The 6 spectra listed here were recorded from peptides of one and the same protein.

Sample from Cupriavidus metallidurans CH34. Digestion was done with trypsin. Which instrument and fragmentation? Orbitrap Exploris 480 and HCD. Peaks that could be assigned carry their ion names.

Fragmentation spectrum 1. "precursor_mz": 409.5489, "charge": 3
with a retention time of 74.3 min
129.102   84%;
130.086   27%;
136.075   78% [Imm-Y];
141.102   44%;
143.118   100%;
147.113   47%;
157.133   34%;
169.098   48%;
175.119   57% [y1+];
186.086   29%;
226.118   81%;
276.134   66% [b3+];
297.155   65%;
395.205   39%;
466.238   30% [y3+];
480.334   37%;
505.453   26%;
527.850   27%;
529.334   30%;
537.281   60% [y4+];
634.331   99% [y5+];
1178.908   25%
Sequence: FAGFVAPAYQR
Confidence: 0.99

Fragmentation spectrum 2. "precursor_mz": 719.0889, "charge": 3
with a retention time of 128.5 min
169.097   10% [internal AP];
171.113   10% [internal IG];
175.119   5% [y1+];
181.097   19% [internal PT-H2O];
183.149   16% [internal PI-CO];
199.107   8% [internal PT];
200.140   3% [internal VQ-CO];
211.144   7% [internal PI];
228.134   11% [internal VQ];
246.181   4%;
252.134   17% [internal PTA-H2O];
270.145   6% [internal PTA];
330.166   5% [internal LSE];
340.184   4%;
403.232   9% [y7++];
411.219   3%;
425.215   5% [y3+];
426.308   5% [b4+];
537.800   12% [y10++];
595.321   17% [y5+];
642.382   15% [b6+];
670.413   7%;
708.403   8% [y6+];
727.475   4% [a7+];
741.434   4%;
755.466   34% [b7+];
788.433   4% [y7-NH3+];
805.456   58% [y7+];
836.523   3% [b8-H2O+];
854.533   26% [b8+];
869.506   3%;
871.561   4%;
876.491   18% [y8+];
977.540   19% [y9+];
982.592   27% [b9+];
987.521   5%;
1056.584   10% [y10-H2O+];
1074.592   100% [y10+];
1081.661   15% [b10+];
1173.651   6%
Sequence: KLALSEIVQVPTAPIGIYSR
Confidence: 0.99

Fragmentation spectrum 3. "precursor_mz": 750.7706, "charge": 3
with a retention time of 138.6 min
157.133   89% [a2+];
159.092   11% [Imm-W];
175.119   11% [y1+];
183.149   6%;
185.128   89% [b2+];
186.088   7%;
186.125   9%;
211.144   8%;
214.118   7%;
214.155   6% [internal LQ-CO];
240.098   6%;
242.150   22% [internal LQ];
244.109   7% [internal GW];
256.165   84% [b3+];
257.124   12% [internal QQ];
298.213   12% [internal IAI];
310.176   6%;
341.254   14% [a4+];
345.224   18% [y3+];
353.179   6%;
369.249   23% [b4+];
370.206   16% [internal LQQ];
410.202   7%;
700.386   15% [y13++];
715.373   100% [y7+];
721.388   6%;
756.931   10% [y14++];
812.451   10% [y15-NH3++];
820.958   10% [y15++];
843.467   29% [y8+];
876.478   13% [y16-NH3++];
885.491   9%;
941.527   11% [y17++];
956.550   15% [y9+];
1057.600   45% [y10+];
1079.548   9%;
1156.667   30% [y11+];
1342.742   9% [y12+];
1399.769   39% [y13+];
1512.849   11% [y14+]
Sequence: AIAILQQIGWVTLKPGTDAVR
Confidence: 0.99

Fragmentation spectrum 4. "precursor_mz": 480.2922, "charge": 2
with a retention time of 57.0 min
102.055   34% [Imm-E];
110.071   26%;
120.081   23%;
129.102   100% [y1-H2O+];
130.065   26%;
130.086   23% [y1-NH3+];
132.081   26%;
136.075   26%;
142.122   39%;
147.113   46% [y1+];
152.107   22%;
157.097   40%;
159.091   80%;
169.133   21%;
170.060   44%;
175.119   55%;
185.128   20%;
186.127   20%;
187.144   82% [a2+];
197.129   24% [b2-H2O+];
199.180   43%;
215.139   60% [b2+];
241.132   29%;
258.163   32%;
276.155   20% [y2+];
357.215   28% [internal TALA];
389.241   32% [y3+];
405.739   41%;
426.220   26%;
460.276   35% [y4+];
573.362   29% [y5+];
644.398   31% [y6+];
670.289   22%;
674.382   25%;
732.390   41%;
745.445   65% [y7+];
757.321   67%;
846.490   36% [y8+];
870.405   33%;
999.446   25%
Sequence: LTTALALEK
Confidence: 0.99
Likely interfering peptide: WVGVELSEDNHR [z=3] - y1+ 175.119, y3+ 426.220, y5+ 670.289, y6+ 757.321, y7+ 870.405, y8+ 999.446

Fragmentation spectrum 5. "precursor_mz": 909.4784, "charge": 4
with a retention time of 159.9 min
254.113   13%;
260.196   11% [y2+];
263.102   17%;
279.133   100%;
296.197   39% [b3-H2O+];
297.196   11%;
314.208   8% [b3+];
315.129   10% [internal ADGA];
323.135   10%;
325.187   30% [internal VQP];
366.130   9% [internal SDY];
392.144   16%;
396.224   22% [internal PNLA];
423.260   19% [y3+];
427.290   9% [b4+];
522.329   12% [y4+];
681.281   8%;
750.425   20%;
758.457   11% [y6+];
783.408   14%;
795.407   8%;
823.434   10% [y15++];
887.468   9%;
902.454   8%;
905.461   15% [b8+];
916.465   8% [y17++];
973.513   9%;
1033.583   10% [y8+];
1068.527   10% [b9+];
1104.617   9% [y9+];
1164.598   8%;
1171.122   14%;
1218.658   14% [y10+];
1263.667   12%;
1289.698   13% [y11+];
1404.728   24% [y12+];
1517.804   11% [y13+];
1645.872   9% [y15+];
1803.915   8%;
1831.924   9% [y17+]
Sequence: VTIIEFSDYVQPNLALADGAIDANAFQHVVYLK
Confidence: 0.99

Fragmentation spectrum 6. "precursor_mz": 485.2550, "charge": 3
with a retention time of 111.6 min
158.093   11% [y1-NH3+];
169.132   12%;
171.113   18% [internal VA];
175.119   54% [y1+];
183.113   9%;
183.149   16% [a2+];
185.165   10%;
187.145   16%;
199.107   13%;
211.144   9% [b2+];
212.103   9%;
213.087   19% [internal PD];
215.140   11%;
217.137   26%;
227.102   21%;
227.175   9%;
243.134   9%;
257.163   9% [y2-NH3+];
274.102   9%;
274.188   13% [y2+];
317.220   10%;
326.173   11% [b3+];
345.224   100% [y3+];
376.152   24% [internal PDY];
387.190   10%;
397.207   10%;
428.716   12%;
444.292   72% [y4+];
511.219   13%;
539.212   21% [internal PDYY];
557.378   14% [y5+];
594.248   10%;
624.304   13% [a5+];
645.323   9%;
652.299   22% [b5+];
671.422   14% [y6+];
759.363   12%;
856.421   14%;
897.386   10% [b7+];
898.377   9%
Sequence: IPDYYMNLVAVR
Confidence: 0.99

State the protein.
Lipoprotein (Rmet_4988, Q1LDC6).

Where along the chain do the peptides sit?
VTIIEFSDYVQPNLALADGAIDANAFQHVVYLK (60-92), KLALSEIVQVPTAPIGIYSR (99-118), AIAILQQIGWVTLKPGTDAVR (144-164), LTTALALEK (211-219), IPDYYMNLVAVR (220-231), FAGFVAPAYQR (260-270).

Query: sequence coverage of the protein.
The covered part amounts to 106 of 270 residues (39%).